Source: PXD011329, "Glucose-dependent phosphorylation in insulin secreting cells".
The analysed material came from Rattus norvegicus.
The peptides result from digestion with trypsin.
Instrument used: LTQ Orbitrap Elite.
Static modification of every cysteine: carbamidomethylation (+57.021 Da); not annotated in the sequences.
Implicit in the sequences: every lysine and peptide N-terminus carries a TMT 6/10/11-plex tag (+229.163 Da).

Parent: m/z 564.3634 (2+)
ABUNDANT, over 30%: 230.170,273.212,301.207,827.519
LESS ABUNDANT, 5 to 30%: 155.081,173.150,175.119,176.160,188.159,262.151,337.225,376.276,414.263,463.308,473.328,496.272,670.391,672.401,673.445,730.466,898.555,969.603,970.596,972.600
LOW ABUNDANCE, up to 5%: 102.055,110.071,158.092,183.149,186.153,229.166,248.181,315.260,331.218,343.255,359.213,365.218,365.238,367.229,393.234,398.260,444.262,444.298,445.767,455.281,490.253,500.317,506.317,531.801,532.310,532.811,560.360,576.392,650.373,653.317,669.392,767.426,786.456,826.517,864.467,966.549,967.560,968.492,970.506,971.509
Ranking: {"APGPLSK": 0.99}
Elemental formula: C46[13C]8H92N10[15N]2O13 | Calculated monoisotopic mass: 1126.7116 Da | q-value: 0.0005 | Residues whose order the peaks leave open: none
Interpreted peaks:
- 155.081: int. PG
- 230.170: intact tag
- 273.212: a1
- 301.207: b1
- 337.225: y4²⁺
- 365.218: int. PGPL
- 376.276: y1
- 398.260: b2
- 414.263: y6²⁺
- 455.281: b3
- 463.308: y2
- 576.392: y3
- 673.445: y4
- 730.466: y5
- 827.519: y6